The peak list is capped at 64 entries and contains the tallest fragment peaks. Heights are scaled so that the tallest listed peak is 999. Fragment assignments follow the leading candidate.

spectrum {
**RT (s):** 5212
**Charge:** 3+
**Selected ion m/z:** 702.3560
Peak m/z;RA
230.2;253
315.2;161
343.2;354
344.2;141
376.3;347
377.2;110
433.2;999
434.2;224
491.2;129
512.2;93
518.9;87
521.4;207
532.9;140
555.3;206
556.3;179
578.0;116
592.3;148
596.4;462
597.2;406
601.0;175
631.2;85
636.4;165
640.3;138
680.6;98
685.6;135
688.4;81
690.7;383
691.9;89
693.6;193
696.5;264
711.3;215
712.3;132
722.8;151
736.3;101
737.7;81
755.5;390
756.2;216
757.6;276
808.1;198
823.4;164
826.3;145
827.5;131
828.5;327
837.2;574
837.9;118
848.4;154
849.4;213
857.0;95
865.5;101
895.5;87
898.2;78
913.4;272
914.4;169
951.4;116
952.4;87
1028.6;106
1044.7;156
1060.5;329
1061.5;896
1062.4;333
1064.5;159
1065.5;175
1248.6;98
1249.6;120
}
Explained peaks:
- y1, 376.3
- y2, 433.2
- y3, 596.4
- y4, 711.3
- y5, 826.3
- y6, 913.4
- y7²⁺, 521.4
- y8²⁺, 578.0
- y10²⁺, 685.6
- b6, 736.3
- b7, 823.4
- b8, 951.4
- b9, 1064.5
- b9²⁺, 532.9
- b13²⁺, 755.5
- b14²⁺, 837.2
- b15²⁺, 865.5
- b11²⁺ or y15³⁺, 640.3
- parent-H2O³⁺, 696.5
- y1+i, 377.2
- y2+i, 434.2
- y6+i, 914.4
- b8+i, 952.4
ID: WLHGLESQIQSDDYGK(+229.16)
Probability: 0.99
Alternatives: n/a
Share of listed intensity explained: 42%
Bond coverage: 10 of 15
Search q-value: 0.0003
Source protein: Spectrin beta chain, non-erythrocytic 1 (SPTBN1, Q01082)
Observed mass: 2104.046 Da
Order taken from the database: W1-E6

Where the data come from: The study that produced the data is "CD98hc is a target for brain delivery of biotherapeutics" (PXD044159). The sample was sourced from Homo sapiens. The enzyme used for digestion was trypsin. Acquisition details: instrument Orbitrap Fusion, fragmentation CID. Fragment m/z values are accurate only to about 0.5.